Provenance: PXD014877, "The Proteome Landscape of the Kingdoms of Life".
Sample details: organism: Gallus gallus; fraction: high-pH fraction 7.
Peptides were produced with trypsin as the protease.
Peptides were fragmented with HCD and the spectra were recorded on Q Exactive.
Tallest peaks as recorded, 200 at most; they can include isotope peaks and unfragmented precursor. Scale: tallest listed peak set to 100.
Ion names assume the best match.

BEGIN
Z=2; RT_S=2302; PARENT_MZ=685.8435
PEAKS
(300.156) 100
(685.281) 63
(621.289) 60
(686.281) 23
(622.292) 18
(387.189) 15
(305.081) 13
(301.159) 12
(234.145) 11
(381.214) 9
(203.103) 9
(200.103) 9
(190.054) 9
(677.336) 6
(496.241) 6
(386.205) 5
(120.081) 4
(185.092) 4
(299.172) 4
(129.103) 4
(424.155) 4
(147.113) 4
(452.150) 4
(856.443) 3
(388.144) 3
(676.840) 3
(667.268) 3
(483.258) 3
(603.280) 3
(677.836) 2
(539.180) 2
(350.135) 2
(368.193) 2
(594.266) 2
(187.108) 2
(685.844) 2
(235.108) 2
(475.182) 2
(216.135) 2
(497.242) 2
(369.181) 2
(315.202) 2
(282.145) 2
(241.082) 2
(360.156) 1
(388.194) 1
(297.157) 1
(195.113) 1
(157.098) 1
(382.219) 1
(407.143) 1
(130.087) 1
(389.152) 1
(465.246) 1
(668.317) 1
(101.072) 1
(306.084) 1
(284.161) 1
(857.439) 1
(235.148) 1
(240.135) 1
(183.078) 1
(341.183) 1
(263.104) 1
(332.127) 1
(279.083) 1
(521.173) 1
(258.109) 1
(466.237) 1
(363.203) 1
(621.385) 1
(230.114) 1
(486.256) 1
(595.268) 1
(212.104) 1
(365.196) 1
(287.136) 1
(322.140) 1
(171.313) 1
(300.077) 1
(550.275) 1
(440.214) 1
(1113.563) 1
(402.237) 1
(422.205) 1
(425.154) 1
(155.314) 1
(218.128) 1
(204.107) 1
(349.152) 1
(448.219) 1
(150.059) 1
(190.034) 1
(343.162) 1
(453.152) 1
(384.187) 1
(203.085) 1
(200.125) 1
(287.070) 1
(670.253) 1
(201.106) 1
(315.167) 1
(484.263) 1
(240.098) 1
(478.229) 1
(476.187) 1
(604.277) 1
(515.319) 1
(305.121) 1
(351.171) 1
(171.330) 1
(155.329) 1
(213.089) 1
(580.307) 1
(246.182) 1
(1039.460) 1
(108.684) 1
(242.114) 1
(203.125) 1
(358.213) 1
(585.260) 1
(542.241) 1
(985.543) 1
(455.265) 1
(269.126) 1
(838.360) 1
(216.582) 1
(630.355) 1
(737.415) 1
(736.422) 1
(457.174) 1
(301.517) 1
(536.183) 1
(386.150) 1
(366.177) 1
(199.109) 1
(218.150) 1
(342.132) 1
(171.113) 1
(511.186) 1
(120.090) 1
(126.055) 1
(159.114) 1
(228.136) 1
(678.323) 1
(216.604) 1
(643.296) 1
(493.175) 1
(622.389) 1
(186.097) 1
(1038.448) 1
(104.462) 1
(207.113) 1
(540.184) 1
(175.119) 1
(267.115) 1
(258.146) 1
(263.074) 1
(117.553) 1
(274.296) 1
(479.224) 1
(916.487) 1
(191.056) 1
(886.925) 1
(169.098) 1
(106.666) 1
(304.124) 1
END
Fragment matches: 101.072: a1, 129.103: y1-H2O, 130.087: y1-NH3, 147.113: y1, 218.150: y2, 230.114: a2, 240.098: b2-H2O, 241.082: b2-NH3, 258.109: b2, 315.202: y3, 402.237: y4, 515.319: y5, 630.355: y6, 676.840: precursor-H2O(2+), 677.336: precursor-NH3(2+), 677.836: precursor-NH3(2+) 13C, 685.844: precursor(2+), 838.360: b7-H2O, 856.443: y8, 857.439: y8 13C, 1039.460: b9-NH3, 1113.563: y10
Leading candidate: QEEKPEDISPAK (30%) or something unlisted (70%)
Precursor neutral mass: 1369.672 Da